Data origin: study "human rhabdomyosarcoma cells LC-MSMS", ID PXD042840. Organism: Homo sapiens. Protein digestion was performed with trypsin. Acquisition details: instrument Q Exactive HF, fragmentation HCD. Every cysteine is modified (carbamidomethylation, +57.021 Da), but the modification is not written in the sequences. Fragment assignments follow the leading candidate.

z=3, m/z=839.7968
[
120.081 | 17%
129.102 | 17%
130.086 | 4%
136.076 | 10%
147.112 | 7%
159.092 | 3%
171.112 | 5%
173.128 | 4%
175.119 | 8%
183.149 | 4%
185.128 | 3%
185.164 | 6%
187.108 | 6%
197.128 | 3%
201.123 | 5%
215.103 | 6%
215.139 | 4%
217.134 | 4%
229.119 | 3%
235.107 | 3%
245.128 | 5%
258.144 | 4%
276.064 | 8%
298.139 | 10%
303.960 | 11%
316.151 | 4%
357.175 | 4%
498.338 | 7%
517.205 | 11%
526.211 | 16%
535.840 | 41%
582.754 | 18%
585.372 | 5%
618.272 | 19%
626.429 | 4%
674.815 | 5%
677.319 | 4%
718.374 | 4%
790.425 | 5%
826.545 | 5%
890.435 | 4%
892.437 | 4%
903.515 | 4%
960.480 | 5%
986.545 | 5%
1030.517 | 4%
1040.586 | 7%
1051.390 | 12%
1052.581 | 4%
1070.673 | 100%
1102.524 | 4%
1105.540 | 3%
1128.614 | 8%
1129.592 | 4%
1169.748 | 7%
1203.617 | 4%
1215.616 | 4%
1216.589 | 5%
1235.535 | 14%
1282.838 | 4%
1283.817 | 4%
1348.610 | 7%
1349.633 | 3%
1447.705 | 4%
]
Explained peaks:
- y1+ +R, 175.119
- y4+ +PLL, 498.338
- y5+ +K, 626.429
- y7+ +SI, 826.545
- y9+ +PF, 1070.673
- y9++, 535.840
- y10+ +V, 1169.748
- y10++, 585.372
- y11+ +L, 1282.838
- b2+ +DC, 276.064
- b9++, 526.211
- b10++ +L, 582.754
- b11+ +A, 1235.535
- b11++, 618.272
- b12+ +L, 1348.610
- b12++, 674.815
- b13+ +V, 1447.705
- b9-H2O++, 517.205
- internal SI-CO, 173.128
- internal AL, 185.128
- internal VP, 197.128
- internal SI, 201.123
- internal PF-CO, 217.134
- internal FS, 235.107
- internal PF, 245.128
- imm(F), 120.081
Call: DCIKDCTSALALVPFSIKPLLR (90%)
Chemical formula: C112H189N29O32S2 | Monoisotopic mass: 2516.3495 Da | Mass error: +7.6 ppm | Bond coverage: 10 of 21 | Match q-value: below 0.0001 | Protein's organism: Homo sapiens | Neutral mass: 2516.369 Da | Order taken from the database: D1-C2, I3-A9, P14-F15, S16-I17, P19-L21